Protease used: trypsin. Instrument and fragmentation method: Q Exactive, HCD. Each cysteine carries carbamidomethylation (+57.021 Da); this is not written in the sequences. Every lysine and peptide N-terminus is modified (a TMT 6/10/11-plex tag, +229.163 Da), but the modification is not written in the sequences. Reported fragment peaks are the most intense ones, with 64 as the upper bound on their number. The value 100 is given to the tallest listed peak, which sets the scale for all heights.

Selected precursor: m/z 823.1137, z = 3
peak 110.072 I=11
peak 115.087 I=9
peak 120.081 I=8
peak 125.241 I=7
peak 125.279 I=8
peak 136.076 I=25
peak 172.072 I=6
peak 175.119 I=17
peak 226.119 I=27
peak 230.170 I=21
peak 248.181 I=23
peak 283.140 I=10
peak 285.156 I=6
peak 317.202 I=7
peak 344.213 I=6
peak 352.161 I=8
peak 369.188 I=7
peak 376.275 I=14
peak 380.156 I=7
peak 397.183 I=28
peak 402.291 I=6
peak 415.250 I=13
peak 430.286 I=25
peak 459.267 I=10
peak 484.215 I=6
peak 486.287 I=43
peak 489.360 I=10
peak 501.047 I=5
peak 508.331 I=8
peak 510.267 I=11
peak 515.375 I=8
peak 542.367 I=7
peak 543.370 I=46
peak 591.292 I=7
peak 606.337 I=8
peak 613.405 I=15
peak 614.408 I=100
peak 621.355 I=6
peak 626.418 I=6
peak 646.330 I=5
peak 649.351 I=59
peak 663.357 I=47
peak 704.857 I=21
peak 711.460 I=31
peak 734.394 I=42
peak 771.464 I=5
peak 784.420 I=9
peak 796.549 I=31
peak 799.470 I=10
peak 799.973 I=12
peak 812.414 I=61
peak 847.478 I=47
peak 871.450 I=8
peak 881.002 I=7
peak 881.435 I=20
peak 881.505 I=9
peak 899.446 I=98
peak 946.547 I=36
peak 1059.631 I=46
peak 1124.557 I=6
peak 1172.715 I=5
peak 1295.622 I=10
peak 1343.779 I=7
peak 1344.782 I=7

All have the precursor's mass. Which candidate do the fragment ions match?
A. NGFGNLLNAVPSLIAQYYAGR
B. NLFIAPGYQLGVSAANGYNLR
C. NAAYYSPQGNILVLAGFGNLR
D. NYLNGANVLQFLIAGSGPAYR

NAAYYSPQGNILVLAGFGNLR, listed as C. The matched b and y ions number 2 for A, 2 for B, 18 for C and 3 for D.

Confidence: 0.99
Fragment assignments: 120.081 [imm. F] | 136.076 [imm. Y] | 172.072 [int(GN)] | 175.119 [y1] | 226.119 [int(PQ)] | 230.170 [tag ion] | 283.140 [int(PQG)] | 285.156 [int(GNI)] | 344.213 [b1] | 397.183 [int(PQGN)] | 415.250 [b2] | 459.267 [y4] | 486.287 [b3] | 510.267 [int(PQGNI)] | 606.337 [y5] | 621.355 [a4] | 646.330 [y6-NH3] | 649.351 [b4] | 663.357 [y6] | 734.394 [y7] | 784.420 [a5] | 812.414 [b5] | 847.478 [y8] | 871.450 [a6] | 881.435 [b6-H2O] | 899.446 [b6] | 946.547 [y9] | 1059.631 [y10] | 1124.557 [b8] | 1172.715 [y11] | 1295.622 [b10] | 1343.779 [y13] | 1344.782 [y13 isotope]